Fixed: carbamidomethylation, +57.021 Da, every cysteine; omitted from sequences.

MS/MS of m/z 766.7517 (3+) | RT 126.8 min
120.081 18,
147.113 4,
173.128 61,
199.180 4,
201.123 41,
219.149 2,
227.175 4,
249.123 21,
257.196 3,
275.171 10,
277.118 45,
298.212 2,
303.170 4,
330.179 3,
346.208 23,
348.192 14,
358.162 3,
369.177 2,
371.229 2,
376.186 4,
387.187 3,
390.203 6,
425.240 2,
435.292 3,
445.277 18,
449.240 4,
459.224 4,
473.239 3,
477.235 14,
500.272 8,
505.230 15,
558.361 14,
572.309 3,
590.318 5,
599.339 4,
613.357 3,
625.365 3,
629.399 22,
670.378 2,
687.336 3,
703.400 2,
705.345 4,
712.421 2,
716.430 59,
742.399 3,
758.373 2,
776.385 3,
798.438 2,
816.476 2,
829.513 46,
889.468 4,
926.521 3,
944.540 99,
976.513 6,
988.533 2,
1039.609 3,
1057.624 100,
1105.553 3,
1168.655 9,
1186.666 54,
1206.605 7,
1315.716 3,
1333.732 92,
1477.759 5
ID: ILAVGGNPVGTLTECLEQSIVK
Reliability: 0.90
Molecular formula: C100H172N26O33S; Share of listed intensity explained: 5%; Bonds covered: 10 of 21; Species: Staphylococcus aureus; Order not shown by the fragments: V4-N7, P8-V9, G10-L12, E17-V21
Annotation:
147.113,y1
199.180,a2
227.175,b2
298.212,b3
625.365,b7
703.400,y6
816.476,y7
976.513,y8
1105.553,y9
1206.605,y10
1477.759,y13
Another precursor seems to contribute: TVFELDLSALVAGAK, charge 2, m/z 767.43; its peaks: b2 201.123, y3 275.171, y4 346.208, b3 348.192, y5 445.277, b4 477.235, y6 558.361, b5 590.318, y7 629.399, b6 705.345, y8 716.430, y9 829.513, y10 944.540, y11 1057.624, y12 1186.666, y13 1333.732

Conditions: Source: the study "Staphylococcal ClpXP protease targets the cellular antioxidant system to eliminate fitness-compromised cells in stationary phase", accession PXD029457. The sample originates from Staphylococcus aureus. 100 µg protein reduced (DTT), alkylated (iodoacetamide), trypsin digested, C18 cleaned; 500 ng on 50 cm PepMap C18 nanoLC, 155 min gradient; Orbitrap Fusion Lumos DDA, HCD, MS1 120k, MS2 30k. The peptides result from digestion with trypsin. Tandem mass spectra were obtained on Orbitrap Fusion Lumos.